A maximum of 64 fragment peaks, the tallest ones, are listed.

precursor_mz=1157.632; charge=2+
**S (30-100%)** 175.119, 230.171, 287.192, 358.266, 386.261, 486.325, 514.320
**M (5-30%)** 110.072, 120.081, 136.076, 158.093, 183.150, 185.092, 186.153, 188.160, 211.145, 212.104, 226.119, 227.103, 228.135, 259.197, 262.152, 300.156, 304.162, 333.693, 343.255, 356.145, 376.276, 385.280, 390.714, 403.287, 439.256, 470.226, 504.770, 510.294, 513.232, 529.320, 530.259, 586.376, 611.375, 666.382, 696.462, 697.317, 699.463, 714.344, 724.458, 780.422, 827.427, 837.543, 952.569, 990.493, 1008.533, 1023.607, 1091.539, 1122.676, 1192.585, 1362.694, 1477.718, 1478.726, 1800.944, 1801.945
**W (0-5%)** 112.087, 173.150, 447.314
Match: (tmt)-GVQPLLDAVTTYLPSPEER, secure, 99%
Formula: C101[13C]4H169N24[15N]O33 | Calculated monoisotopic mass: 2313.2419 Da | Share of listed intensity explained: 77% | Order not shown by the fragments: P14-S15, P16-E17
Ions assigned:
112.087	immonium R-NH3
136.076	immonium Y
158.093	y1-NH3
175.119	y1
183.150	internal PL-CO
185.092	internal PS
211.145	internal PL
226.119	internal QP
227.103	internal PE
228.135	internal VQ
230.171	whole tag
259.197	a1
287.192	b1
300.156	internal LDA
304.162	y2
356.145	internal PEE
358.266	a2
386.261	b2
439.256	internal PLLD
486.325	a3
510.294	internal PLLDA
513.232	y4-NH3
514.320	b3
530.259	y4
611.375	b4
696.462	a5
697.317	y6-NH3
714.344	y6
724.458	b5
827.427	y7
837.543	b6
952.569	b7
990.493	y8
1023.607	b8
1091.539	y9
1122.676	b9
1192.585	y10
1362.694	y12
1477.718	y13
1478.726	y13 13C
1800.944	y16
1801.945	y16 13C

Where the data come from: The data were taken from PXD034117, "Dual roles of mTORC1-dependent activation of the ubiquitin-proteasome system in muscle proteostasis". Sample: Mus musculus. Sample conditions: material: skeletal muscle. The protease here was trypsin. Instrument | Q Exactive HF.